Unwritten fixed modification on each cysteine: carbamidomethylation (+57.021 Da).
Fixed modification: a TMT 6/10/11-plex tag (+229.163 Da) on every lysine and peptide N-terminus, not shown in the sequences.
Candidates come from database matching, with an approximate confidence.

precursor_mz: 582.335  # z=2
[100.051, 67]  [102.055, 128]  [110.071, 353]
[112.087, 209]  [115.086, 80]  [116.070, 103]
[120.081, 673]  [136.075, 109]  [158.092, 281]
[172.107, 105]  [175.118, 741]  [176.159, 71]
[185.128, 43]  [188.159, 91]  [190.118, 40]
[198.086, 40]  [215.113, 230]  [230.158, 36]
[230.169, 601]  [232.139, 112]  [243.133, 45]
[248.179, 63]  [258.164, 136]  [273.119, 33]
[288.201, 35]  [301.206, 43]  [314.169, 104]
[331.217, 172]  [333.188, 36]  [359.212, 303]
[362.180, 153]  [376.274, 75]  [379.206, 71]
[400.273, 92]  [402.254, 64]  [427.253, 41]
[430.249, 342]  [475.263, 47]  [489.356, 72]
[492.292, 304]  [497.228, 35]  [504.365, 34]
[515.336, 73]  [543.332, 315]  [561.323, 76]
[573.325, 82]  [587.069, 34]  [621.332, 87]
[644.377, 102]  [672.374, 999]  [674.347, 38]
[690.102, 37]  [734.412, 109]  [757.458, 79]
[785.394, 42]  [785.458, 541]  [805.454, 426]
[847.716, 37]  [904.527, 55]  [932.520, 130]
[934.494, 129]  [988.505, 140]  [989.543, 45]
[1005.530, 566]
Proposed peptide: EALELFGR
Probability correct: 99%
Chemical formula: C50[13C]4H87N12[15N]O15
Matched intensity: 73%
Organism: Nematostella vectensis
Observed mass: 1162.655 Da
Residues the ladder does not order: none
Annotated peaks:
102.055 → E immonium
112.087 → R-NH3 immonium
120.081 → F immonium
158.092 → y(1)-NH3
175.118 → y(1)
185.128 → int. AL
215.113 → y(2)-NH3
230.169 → intact tag
232.139 → y(2)
243.133 → int. LE
314.169 → int. ALE
331.217 → a(1)
359.212 → b(1)
362.180 → y(3)-NH3
379.206 → y(3)
402.254 → a(2)
427.253 → int. ALEL
430.249 → b(2)
475.263 → y(4)-NH3
492.292 → y(4)
515.336 → a(3)
543.332 → b(3)
573.325 → precursor-H2O++
621.332 → y(5)
644.377 → a(4)
672.374 → b(4)
734.412 → y(6)
757.458 → a(5)
785.458 → b(5)
805.454 → y(7)
904.527 → a(6)
932.520 → b(6)
989.543 → b(7)

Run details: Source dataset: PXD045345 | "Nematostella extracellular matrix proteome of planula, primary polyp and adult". Sample: Nematostella vectensis. Experimental condition: material: decellularized mesoglea (extracellular matrix). Cleaved with trypsin. Acquisition was done on Q Exactive.